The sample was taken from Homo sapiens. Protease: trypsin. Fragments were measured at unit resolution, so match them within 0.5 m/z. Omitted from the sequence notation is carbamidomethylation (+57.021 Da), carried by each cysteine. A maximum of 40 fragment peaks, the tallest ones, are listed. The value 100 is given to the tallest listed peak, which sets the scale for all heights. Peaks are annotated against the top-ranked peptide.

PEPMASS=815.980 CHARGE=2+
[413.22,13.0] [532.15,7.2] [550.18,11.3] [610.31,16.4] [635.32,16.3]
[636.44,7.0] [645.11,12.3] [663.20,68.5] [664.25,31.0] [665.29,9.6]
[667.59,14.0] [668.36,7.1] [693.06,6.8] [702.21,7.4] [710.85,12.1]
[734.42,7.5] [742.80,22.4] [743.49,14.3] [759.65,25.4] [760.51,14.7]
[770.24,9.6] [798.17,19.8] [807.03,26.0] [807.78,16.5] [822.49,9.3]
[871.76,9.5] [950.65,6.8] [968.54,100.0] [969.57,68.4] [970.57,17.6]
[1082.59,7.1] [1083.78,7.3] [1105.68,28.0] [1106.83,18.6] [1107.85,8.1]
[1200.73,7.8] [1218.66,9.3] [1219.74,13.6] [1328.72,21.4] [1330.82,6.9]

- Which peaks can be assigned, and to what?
  968.54 = y9; 663.20 = b6; 969.57 = y9 iso1; 664.25 = b6 iso1; 1105.68 = y10; 807.03 = prec-H2O 2+; 759.65 = y14 2+; 1328.72 = b12; 1106.83 = y10 iso1; 635.32 = a6; 667.59 = y12 2+; 413.22 = b4; 710.85 = y13 2+; 1218.66 = y11; 1200.73 = y11-H2O; 1083.78 = b10-NH3; 1082.59 = b10-H2O; 950.65 = y9-H2O

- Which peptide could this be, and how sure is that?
  LPSDLHPIKVVEGVK
Match confidence: 99%
Other contenders: none in contention

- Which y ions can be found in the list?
  y9, y10, y11, y12, y13 and y14.